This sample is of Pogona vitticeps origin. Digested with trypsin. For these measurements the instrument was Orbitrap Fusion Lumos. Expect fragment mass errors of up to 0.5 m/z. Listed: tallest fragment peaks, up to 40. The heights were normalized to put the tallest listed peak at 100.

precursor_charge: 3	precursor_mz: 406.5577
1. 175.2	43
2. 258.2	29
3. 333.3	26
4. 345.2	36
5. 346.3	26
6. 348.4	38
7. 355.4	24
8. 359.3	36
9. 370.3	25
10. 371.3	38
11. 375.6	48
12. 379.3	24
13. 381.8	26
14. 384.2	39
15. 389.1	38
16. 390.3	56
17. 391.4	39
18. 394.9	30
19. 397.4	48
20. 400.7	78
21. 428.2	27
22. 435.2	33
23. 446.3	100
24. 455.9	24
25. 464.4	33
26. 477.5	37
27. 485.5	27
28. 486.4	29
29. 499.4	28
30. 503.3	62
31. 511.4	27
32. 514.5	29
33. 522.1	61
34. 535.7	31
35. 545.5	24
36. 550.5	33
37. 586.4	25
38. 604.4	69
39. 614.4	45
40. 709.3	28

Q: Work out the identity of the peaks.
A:
- 175.2: y1
- 390.3: y3
- 503.3: y4
- 604.4: y5
- 258.2: y7+++
- 359.3: b3
- 446.3: b4
- 614.4: b6
- 486.4: y4-NH3
- 586.4: y5-H2O
- 428.2: b4-H2O
- 400.7: prec-H2O+++

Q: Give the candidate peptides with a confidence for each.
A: RSDSPATLSKR
How sure: 99%

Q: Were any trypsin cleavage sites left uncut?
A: The missed-cleavage count is 2, with no cut after R1 and K10.

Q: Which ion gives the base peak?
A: m/z 446.3 represents b4, namely the first 4 residues (RSDS), charge 1+.

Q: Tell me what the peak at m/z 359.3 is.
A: That's b3 at m/z 359.3, in other words the first 3 residues (RSD), charge 1+.

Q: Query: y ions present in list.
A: y1, y3, y4, y5 and y7.